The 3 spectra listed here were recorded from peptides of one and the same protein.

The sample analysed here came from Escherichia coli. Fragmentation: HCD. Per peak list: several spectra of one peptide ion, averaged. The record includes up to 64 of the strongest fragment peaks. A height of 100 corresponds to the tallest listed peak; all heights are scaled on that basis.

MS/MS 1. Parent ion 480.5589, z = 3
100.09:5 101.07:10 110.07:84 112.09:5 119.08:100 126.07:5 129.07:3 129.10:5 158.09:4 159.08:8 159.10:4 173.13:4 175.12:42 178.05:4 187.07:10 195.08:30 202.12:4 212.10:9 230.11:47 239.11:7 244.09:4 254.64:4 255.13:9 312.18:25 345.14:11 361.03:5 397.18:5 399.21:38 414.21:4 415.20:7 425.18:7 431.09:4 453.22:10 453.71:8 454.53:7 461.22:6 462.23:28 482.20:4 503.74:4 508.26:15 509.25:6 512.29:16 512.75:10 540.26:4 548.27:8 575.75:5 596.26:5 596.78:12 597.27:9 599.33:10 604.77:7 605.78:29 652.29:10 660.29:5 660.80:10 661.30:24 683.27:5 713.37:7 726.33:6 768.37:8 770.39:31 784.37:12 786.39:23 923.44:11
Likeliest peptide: TQDATH[+15.9949]GNSLSHR [0.99]
What each peak is:
100.09 5 unknown
101.07 10 imm. Q
110.07 84 imm. H
112.09 5 imm. R-NH3
119.08 100 unknown
126.07 5 unknown
129.07 3 unknown
129.10 5 unknown
158.09 4 y_1-NH3
159.08 8 int. DA-CO
159.10 4 unknown
173.13 4 unknown
175.12 42 y_1
178.05 4 unknown
187.07 10 int. DA
195.08 30 unknown
202.12 4 a_2
212.10 9 b_2-H2O
230.11 47 b_2
239.11 7 unknown
244.09 4 int. QD
254.64 4 unknown
255.13 9 unknown
312.18 25 y_2
345.14 11 b_3
361.03 5 unknown
397.18 5 unknown
399.21 38 y_3
414.21 4 unknown
415.20 7 unknown
425.18 7 unknown
431.09 4 unknown
453.22 10 y_8-H2O++
453.71 8 y_8-NH3++
454.53 7 unknown
461.22 6 unknown
462.23 28 y_8++
482.20 4 unknown
503.74 4 y_9-H2O++
508.26 15 unknown
509.25 6 unknown
512.29 16 y_4
512.75 10 y_9++
540.26 4 unknown
548.27 8 y_10++
575.75 5 unknown
596.26 5 unknown
596.78 12 y_11-H2O++
597.27 9 y_11-NH3++
599.33 10 y_5
604.77 7 unknown
605.78 29 y_11++
652.29 10 unknown
660.29 5 unknown
660.80 10 y_12-H2O++
661.30 24 y_12-NH3++
683.27 5 unknown
713.37 7 y_6
726.33 6 unknown
768.37 8 unknown
770.39 31 y_7
784.37 12 unknown
786.39 23 unknown
923.44 11 y_8

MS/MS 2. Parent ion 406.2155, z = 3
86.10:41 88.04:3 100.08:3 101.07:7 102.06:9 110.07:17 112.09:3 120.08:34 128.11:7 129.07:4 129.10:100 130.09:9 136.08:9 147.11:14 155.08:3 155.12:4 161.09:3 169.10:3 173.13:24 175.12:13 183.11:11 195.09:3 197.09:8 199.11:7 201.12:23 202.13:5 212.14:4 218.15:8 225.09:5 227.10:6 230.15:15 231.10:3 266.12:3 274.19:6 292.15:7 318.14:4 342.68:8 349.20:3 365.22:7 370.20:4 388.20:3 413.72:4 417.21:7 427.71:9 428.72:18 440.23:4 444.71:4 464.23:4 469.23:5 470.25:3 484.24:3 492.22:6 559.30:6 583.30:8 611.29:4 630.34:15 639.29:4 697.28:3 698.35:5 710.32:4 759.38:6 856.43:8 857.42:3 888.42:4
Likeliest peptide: VTK[+31.9898]PEAGHFAK [0.99]
What each peak is:
86.10 41 unknown
88.04 3 unknown
100.08 3 unknown
101.07 7 unknown
102.06 9 imm. E
110.07 17 imm. H
112.09 3 unknown
120.08 34 imm. F
128.11 7 unknown
129.07 4 unknown
129.10 100 y_1-H2O
130.09 9 y_1-NH3
136.08 9 unknown
147.11 14 y_1
155.08 3 unknown
155.12 4 unknown
161.09 3 unknown
169.10 3 unknown
173.13 24 a_2
175.12 13 unknown
183.11 11 y_3++
195.09 3 unknown
197.09 8 unknown
199.11 7 unknown
201.12 23 b_2
202.13 5 b_2 M+1
212.14 4 unknown
218.15 8 y_2
225.09 5 unknown
227.10 6 unknown
230.15 15 unknown
231.10 3 unknown
266.12 3 int. AGH
274.19 6 unknown
292.15 7 unknown
318.14 4 unknown
342.68 8 unknown
349.20 3 unknown
365.22 7 y_3
370.20 4 unknown
388.20 3 unknown
413.72 4 unknown
417.21 7 unknown
427.71 9 unknown
428.72 18 y_8++
440.23 4 unknown
444.71 4 unknown
464.23 4 unknown
469.23 5 unknown
470.25 3 unknown
484.24 3 unknown
492.22 6 int. PEAGH
559.30 6 y_5
583.30 8 unknown
611.29 4 unknown
630.34 15 y_6
639.29 4 int. PEAGHF
697.28 3 unknown
698.35 5 unknown
710.32 4 unknown
759.38 6 y_7
856.43 8 y_8
857.42 3 y_8 M+1
888.42 4 unknown

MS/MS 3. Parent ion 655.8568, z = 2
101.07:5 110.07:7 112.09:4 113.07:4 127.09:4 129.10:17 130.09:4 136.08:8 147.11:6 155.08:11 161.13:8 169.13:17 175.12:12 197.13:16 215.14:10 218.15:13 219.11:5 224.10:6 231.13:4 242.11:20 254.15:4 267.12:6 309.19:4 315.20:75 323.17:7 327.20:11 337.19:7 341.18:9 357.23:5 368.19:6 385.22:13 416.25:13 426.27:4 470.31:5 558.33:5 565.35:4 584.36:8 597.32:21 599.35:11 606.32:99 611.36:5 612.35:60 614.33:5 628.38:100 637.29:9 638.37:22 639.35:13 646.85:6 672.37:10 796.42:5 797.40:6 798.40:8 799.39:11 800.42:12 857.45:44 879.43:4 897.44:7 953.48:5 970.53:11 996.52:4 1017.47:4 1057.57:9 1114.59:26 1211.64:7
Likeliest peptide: VPGSIGQNQTP[+28.0313]GK [0.99]
What each peak is:
101.07 5 imm. Q
110.07 7 unknown
112.09 4 unknown
113.07 4 unknown
127.09 4 unknown
129.10 17 y_1-H2O
130.09 4 y_1-NH3
136.08 8 unknown
147.11 6 y_1
155.08 11 unknown
161.13 8 unknown
169.13 17 a_2
175.12 12 unknown
197.13 16 b_2
215.14 10 unknown
218.15 13 unknown
219.11 5 unknown
224.10 6 int. PGS-H2O
231.13 4 unknown
242.11 20 int. PGS
254.15 4 b_3
267.12 6 unknown
309.19 4 unknown
315.20 75 unknown
323.17 7 b_4-H2O
327.20 11 unknown
337.19 7 unknown
341.18 9 b_4
357.23 5 unknown
368.19 6 unknown
385.22 13 unknown
416.25 13 unknown
426.27 4 unknown
470.31 5 unknown
558.33 5 y_5
565.35 4 unknown
584.36 8 unknown
597.32 21 y_12-H2O++
599.35 11 unknown
606.32 99 y_12++
611.36 5 a_7
612.35 60 unknown
614.33 5 unknown
628.38 100 unknown
637.29 9 unknown
638.37 22 unknown
639.35 13 b_7
646.85 6 parent-H2O++
672.37 10 y_6
796.42 5 unknown
797.40 6 unknown
798.40 8 unknown
799.39 11 unknown
800.42 12 unknown
857.45 44 y_8
879.43 4 unknown
897.44 7 unknown
953.48 5 unknown
970.53 11 y_9
996.52 4 unknown
1017.47 4 unknown
1057.57 9 y_10
1114.59 26 y_11
1211.64 7 y_12

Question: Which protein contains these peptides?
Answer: Large ribosomal subunit protein uL3 (rplC, P60438).

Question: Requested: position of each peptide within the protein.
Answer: VTKPEAGHFAK (60-70), TQDATHGNSLSHR (129-141), VPGSIGQNQTPGK (142-154).

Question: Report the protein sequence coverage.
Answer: A total of 37 of 209 residues (18%).